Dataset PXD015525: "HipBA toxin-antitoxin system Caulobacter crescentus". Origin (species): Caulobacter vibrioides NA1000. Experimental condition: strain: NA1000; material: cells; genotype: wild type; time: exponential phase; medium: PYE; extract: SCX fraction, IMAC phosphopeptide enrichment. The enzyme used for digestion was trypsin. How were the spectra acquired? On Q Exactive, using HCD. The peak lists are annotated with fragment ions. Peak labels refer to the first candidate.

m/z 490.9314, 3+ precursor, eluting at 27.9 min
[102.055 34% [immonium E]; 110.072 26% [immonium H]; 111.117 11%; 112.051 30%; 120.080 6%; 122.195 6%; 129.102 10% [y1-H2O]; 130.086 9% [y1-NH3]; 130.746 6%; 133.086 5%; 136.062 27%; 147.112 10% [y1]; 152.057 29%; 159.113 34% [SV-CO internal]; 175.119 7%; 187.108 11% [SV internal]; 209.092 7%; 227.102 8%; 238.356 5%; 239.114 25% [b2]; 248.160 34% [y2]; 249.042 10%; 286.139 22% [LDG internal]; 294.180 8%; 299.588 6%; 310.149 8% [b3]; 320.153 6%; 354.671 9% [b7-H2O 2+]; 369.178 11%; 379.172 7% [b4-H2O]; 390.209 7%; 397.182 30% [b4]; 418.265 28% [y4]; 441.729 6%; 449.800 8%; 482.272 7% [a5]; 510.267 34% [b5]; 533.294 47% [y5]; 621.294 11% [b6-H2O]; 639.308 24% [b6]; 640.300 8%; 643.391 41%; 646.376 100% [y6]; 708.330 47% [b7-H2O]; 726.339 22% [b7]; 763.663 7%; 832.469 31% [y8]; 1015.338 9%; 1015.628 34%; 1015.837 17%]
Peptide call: HTASLESVLDGLTK
Reliability: almost certain, 99%
Mods: none
Error: -0.1 ppm
Bond coverage: 11 of 13
Species: Caulobacter vibrioides
Precursor neutral mass: 1469.772 Da
Order not shown by the fragments: H1-T2, G11-L12